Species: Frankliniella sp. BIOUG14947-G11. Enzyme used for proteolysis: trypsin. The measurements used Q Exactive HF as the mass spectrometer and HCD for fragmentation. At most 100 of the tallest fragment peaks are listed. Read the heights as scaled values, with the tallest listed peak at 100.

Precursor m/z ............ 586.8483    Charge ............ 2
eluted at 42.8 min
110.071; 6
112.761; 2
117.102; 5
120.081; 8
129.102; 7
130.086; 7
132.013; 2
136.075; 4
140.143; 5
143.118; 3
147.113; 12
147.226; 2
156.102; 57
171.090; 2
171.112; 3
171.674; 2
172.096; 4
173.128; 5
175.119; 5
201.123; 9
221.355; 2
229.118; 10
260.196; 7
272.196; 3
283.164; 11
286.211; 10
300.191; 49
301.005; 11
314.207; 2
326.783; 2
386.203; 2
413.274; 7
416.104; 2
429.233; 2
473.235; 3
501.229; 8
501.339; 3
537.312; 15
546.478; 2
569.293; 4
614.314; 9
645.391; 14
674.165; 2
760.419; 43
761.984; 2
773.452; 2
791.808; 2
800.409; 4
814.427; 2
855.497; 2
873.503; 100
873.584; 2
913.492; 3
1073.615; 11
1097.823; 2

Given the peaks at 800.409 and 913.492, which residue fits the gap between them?
Subtraction gives 113.083, which matches the residue mass of leucine or isoleucine (L/I) (113.084).

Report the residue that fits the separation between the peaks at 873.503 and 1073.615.
The spacing comes out at 200.112. That corresponds to lysine (K) with lactylation, residue mass 200.116.

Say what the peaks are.
y1 = 147.113, y2 = 260.196, y4 = 501.339, y6 = 645.391, y7 = 760.419, y8 = 873.503, y9 = 1073.615, y9++ = 537.312, b2 = 300.191, b3 = 413.274, b7 = 800.409, b8 = 913.492, y1-H2O = 129.102, y1-NH3 = 130.086, y8-H2O = 855.497, b2-NH3 = 283.164, a2 = 272.196, int. LD-CO = 201.123, int. LD = 229.118, int. K(+72.02)L-CO = 286.211, int. K(+72.02)L = 314.207, int. GSQL = 386.203, int. K(+72.02)LD = 429.233

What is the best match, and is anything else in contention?
VK(+72.02)LDGSQLIK (probable)

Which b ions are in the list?
b2, b3, b7 and b8.

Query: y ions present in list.
y1, y2, y4, y6, y7, y8 and y9.

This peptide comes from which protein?
40S ribosomal protein S7 (LOC113207959, A0A6J1SMH6, Frankliniella occidentalis), residues 145 to 154; the same sequence is also encoded elsewhere (other genes: 1).